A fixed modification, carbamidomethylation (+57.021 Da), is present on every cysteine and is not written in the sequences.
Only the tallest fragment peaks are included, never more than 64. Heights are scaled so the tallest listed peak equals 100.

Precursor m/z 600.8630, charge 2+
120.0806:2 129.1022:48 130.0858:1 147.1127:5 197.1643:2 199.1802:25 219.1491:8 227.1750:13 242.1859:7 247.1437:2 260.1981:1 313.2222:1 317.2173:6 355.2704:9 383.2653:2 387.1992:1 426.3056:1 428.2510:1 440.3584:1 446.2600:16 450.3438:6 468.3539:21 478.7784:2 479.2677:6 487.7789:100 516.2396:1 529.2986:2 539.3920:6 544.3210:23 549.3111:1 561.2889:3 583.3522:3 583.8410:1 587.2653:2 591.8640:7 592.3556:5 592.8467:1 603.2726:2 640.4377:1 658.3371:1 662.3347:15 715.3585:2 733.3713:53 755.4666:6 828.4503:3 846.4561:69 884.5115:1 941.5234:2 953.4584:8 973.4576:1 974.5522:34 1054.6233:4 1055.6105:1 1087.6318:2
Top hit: LLKLATDEGLK (very high)
Share of listed intensity explained: 92%
Bonds covered: 10 of 10
Measured neutral mass: 1199.711 Da
Residues the ladder does not order: none
Interpreted peaks:
487.7789: y9++
846.4561: y8+
733.3713: y7+
129.1022: y1-H2O+
974.5522: y9+
199.1802: a2+
544.3210: y10++
468.3539: b4+
446.2600: y4+
662.3347: y6+
227.1750: b2+
355.2704: b3+
242.1859: y2-H2O+
591.8640: parent-H2O++
317.2173: y3+
539.3920: b5+
479.2677: y9-NH3++
450.3438: b4-H2O+
755.4666: b7+
592.3556: parent-NH3++
147.1127: y1+
1054.6233: b10+
828.4503: y8-H2O+
561.2889: y5+
941.5234: b9+
478.7784: y9-H2O++
715.3585: y7-H2O+
1087.6318: y10+
130.0858: y1-NH3+
440.3584: a4+
884.5115: b8+
260.1981: y2+
428.2510: y4-H2O+
313.2222: int KLA
426.3056: int LKLA
640.4377: b6+

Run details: Sample conditions: run type: standard. Acquired with HCD fragmentation. These are synthetic peptides, not a digest.